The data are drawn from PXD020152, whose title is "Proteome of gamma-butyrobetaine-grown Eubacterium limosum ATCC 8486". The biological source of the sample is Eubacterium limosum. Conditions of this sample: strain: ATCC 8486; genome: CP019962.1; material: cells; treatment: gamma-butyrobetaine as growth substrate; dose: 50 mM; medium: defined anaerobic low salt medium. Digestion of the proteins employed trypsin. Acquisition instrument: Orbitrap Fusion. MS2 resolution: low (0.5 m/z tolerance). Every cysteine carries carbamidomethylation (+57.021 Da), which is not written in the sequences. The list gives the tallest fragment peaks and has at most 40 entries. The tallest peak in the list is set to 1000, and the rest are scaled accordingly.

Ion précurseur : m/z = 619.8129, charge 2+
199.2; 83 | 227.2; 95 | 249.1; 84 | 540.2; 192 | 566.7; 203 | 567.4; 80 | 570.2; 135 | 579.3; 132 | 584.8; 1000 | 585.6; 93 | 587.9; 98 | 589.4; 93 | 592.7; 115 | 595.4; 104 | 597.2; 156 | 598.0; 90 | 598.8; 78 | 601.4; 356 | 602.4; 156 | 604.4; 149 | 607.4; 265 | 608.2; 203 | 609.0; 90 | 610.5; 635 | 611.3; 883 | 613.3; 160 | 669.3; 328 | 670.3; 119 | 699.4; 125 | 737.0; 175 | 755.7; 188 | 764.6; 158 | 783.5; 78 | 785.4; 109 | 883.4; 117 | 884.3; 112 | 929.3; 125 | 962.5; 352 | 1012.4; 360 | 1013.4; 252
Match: ILETLEN[Deamidated]DYK 95%
Mods: deamidation on N7
Elemental formula: C55H87N11O21
Calculated mass: 1237.6078 Da
Precursor error: +2.8 ppm
Intensity explained: 31%
Bonds covered: 5 of 9
Assignments: y_4 (540.2), y_5 (669.3), y_7 (883.4), y_8 (1012.4), b_2 (227.2), b_5 (570.2), b_6 (699.4), b_8 (929.3), a_2 (199.2), p-H2O(2+) (610.5), y_5 isotope (670.3), y_8 isotope (1013.4)